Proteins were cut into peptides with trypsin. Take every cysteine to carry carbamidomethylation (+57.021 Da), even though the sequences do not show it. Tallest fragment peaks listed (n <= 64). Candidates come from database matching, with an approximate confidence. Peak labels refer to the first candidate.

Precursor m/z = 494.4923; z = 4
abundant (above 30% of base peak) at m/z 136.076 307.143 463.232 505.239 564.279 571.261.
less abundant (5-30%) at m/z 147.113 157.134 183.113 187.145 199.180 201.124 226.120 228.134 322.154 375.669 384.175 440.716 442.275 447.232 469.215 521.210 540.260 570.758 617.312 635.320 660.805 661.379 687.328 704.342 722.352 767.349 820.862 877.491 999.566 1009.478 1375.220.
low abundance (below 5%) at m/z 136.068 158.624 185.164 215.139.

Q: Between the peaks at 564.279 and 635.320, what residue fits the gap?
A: Difference 71.041, in line with alanine (A) (residue mass 71.037).

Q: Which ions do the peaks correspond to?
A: 147.113 (y1 +K) | 307.143 (y2 +C) | 463.232 (y4 +GV) | 564.279 (y5 +T) | 635.320 (y6 +A) | 722.352 (y7 +S) | 767.349 (b6) | 384.175 (b6^2+) | 440.716 (b7^2+ +L) | 1009.478 (b8 +E) | 505.239 (b8^2+) | 570.758 (b9^2+ +M) | 617.312 (y6-H2O) | 704.342 (y7-H2O) | 375.669 (b6-NH3^2+) | 183.113 (int IS-H2O) | 201.124 (int IS) | 571.261 (b9^2+ isotope)

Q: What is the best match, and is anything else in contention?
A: QRTEHDLEMISATGVCK (confidence 99%)